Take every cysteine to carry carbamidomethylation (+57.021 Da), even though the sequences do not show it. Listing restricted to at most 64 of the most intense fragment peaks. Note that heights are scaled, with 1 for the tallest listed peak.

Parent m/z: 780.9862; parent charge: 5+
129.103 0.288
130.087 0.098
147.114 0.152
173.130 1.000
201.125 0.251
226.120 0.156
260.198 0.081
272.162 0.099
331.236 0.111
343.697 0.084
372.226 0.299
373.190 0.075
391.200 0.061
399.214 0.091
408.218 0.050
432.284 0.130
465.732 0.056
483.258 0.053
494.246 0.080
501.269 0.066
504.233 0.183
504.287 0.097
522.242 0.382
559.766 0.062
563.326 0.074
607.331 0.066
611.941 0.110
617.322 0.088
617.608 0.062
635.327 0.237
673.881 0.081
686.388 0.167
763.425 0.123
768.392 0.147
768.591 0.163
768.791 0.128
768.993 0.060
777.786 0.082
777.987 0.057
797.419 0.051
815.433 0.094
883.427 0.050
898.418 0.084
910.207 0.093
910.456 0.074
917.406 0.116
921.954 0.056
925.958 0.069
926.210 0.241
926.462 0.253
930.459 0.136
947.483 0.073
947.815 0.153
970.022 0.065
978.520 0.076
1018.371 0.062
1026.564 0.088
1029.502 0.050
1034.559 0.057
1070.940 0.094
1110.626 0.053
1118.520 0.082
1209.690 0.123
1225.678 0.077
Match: SIAIMRPNNLVHFTESKLPQM(ox)ETEGMDEGKEPQK (very likely)
PTMs: oxidation on M21 | Calculated monoisotopic mass: 3899.8856 Da | Explained intensity: 50% | Bonds covered: 15 of 33 | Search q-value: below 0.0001 | Neutral mass: 3899.895 Da | Order taken from the database: S1-I2, I4-L10, F13-K17, P19-E24, G29-K30, P32-Q33
What each peak is: 173.130 -> a2+, 372.226 -> y3+, 129.103 -> y1-H2O+, 201.125 -> b2+, 686.388 -> y6+, 226.120 -> int PQ, 947.815 -> b25+++ 13C, 147.114 -> y1+, 930.459 -> y8+, 1209.690 -> b11+, 272.162 -> b3+, 130.087 -> y1-NH3+, 815.433 -> y7+, 399.214 -> y7-H2O++, 1026.564 -> b18++, 343.697 -> y6++, 1118.520 -> y10+, 673.881 -> b12++, 947.483 -> b25+++, 501.269 -> y4+, 970.022 -> b17++, 559.766 -> y10++, 465.732 -> y8++, 1110.626 -> b10+, 483.258 -> y4-H2O+, 797.419 -> y7-H2O+, 1029.502 -> b27+++, 408.218 -> y7++

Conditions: Peptides were generated by digestion with trypsin. Fragmentation by HCD; spectra measured on Orbitrap Exploris 480.